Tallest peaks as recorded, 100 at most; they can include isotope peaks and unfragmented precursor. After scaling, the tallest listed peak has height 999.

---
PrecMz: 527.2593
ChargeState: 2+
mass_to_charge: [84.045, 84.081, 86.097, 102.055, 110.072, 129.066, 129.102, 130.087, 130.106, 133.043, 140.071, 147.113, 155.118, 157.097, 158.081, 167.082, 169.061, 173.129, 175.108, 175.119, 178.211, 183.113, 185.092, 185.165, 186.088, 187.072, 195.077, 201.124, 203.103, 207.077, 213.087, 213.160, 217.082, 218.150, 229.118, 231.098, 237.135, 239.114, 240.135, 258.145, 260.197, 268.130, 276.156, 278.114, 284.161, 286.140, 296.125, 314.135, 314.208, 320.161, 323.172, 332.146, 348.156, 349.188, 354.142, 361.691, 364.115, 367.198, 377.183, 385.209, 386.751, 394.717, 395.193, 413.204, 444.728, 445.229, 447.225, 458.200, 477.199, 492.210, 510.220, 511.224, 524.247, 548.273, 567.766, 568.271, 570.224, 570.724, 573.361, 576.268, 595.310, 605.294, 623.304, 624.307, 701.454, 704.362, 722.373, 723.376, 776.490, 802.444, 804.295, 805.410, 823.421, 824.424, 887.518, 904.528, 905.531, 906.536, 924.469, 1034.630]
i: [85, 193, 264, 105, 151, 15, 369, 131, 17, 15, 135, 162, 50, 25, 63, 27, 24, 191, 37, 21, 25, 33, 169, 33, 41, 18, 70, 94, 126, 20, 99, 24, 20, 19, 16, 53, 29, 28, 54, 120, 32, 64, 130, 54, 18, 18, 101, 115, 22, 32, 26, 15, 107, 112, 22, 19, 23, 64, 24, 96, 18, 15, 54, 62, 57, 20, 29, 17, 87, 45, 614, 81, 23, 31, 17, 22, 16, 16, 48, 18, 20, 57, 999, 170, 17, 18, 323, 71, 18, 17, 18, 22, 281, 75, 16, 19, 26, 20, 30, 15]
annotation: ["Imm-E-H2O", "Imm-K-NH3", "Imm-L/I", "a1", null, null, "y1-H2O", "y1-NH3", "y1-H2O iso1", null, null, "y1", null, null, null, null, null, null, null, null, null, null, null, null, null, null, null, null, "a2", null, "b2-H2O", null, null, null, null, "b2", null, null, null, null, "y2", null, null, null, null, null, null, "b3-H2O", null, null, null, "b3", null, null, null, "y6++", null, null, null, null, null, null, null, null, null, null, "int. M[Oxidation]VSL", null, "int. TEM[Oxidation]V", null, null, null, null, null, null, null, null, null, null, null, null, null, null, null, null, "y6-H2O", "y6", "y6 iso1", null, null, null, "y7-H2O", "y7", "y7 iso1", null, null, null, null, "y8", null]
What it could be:
- [Acetyl]-STTEM[Oxidation]VSLK, probability 99%
Modifications: acetylation on the N-terminus and oxidation on M5 | Elemental formula: C43H76N10O18S | Calculated mass: 1052.5060 Da | Precursor mass error: -1.8 ppm | Explained intensity: 35% | Observed mass: 1052.504 Da

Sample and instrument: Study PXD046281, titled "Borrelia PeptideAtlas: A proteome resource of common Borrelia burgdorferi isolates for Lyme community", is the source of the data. Organism: Borreliella burgdorferi. Experimental condition: run type: fraction series; strain: B31-5A4; extract: total proteome, high pH reversed-phase fractionation; fraction: fraction 9.